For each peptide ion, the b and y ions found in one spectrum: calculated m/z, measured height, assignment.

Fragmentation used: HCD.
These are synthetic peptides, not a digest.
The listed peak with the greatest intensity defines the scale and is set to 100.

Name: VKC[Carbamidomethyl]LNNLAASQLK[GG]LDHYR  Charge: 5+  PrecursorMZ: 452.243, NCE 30
{175.119, 30} y1,
{228.171, 11} b2,
{238.124, 16} y3^2,
{295.638, 9} y4^2,
{308.168, 4} b5^2,
{338.182, 47} y2,
{352.180, 12} y5^2,
{353.530, 3} y7^3,
{365.189, 20} b6^2,
{421.731, 10} b7^2,
{425.226, 10} y9^3,
{457.250, 4} b8^2,
{473.249, 86} y6^2,
{501.285, 22} b4,
{529.791, 99} y7^2,
{548.294, 10} y13^3,
{586.308, 18} y14^3,
{590.268, 81} y4,
{593.820, 20} y8^2,
{615.328, 17} b5,
{637.336, 100} y9^2,
{672.855, 58} y10^2,
{677.346, 38} y16^3,
{703.352, 97} y5,
{708.373, 33} y11^2,
{729.371, 39} b6,
{842.455, 5} b7,
{913.492, 5} b8,
{945.490, 40} y6,
{1058.574, 24} y7

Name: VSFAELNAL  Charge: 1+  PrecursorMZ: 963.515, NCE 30
{132.102, 4} y1,
{187.108, 15} b2,
{203.139, 12} y2,
{317.182, 20} y3,
{334.176, 59} b3,
{405.213, 82} b4,
{430.266, 18} y4,
{534.256, 100} b5,
{559.309, 5} y5,
{647.340, 39} b6,
{761.383, 23} b7,
{832.420, 56} b8

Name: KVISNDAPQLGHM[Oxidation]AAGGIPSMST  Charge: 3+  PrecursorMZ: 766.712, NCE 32
{104.052, 34} imm(M),
{120.066, 19} y1,
{207.098, 56} y2,
{228.171, 8} b2,
{338.138, 13} y3,
{341.255, 18} b3,
{364.701, 2} b7^2,
{425.170, 4} y4,
{428.287, 5} b4,
{522.223, 83} y5,
{542.330, 3} b5,
{630.838, 20} b12^2,
{635.307, 2} y6,
{657.357, 20} b6,
{704.356, 19} b13^2,
{728.394, 23} b7,
{739.875, 18} b14^2,
{775.393, 23} b15^2,
{803.904, 13} b16^2,
{832.415, 100} b17^2,
{888.957, 91} b18^2,
{937.483, 3} b19^2,
{953.505, 7} b9,
{980.999, 13} b20^2,
{1046.519, 2} b21^2,
{1066.589, 7} b10,
{1123.611, 6} b11,
{1260.670, 4} b12

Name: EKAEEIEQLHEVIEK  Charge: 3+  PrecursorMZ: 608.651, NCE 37
{147.113, 86} y1,
{258.145, 100} b2,
{276.155, 59} y2,
{329.182, 31} b3,
{377.708, 33} y6^2,
{389.239, 37} y3,
{434.250, 8} y7^2,
{458.225, 8} b4,
{488.308, 33} y4,
{498.280, 4} y8^2,
{562.801, 16} y9^2,
{587.267, 10} b5,
{604.301, 25} b10^2,
{617.350, 41} y5,
{668.823, 16} b11^2,
{683.864, 10} y11^2,
{718.357, 10} b12^2,
{748.386, 10} y12^2,
{754.409, 69} y6,
{774.899, 4} b13^2,
{783.904, 14} y13^2,
{829.394, 6} b7,
{867.493, 27} y7,
{957.452, 4} b8,
{995.552, 14} y8,
{1070.536, 2} b9,
{1124.595, 27} y9,
{1237.679, 8} y10,
{1366.721, 4} y11

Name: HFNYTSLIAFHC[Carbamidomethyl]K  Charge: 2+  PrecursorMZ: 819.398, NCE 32
{147.113, 10} y1,
{285.135, 100} b2,
{307.143, 46} y2,
{399.178, 18} b3,
{444.202, 53} y3,
{562.241, 13} b4,
{591.271, 28} y4,
{662.308, 38} y5,
{663.289, 14} b5,
{666.330, 12} b11^2,
{750.869, 8} y12^2,
{775.392, 14} y6,
{863.405, 13} b7,
{888.476, 8} y7,
{975.508, 14} y8,
{976.489, 13} b8,
{1047.526, 21} b9,
{1076.556, 22} y9,
{1194.594, 19} b10,
{1239.619, 21} y10,
{1353.662, 61} y11,
{1500.730, 31} y12

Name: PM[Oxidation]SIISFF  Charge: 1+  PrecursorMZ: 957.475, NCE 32
{245.095, 73} b2,
{313.155, 5} y2,
{332.127, 82} b3,
{400.187, 2} y3,
{445.212, 100} b4,
{513.271, 2} y4,
{558.296, 22} b5,
{645.328, 6} b6,
{792.396, 2} b7

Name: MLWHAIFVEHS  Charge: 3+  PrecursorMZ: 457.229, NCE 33
{106.050, 6} y1,
{243.109, 100} y2,
{245.132, 11} b2,
{284.639, 10} b4^2,
{309.648, 2} y5^2,
{320.157, 4} b5^2,
{372.151, 39} y3,
{470.238, 80} y8^2,
{471.220, 31} y4,
{563.277, 19} y9^2,
{618.288, 52} y5,
{619.819, 8} y10^2,
{639.307, 18} b5,
{731.372, 27} y6,
{752.391, 4} b6,
{802.409, 50} y7,
{939.468, 19} y8

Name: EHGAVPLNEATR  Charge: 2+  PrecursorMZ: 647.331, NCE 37
{175.119, 12} y1,
{267.109, 38} b2,
{276.167, 2} y2,
{324.130, 19} b3,
{347.204, 8} y3,
{395.167, 20} b4,
{400.717, 2} y7^2,
{494.236, 8} b5,
{582.810, 3} y11^2,
{590.289, 4} y5,
{591.289, 1} b6,
{703.373, 4} y6,
{800.426, 100} y7,
{899.495, 18} y8,
{970.532, 12} y9,
{1027.553, 59} y10

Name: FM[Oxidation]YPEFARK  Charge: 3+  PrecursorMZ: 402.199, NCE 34
{147.113, 30} y1,
{261.163, 24} y4^2,
{295.111, 37} b2,
{303.214, 8} y2,
{374.211, 69} y6^2,
{374.251, 40} y3,
{455.743, 9} y7^2,
{458.174, 17} b3,
{521.319, 91} y4,
{650.362, 65} y5,
{747.415, 100} y6,
{910.478, 6} y7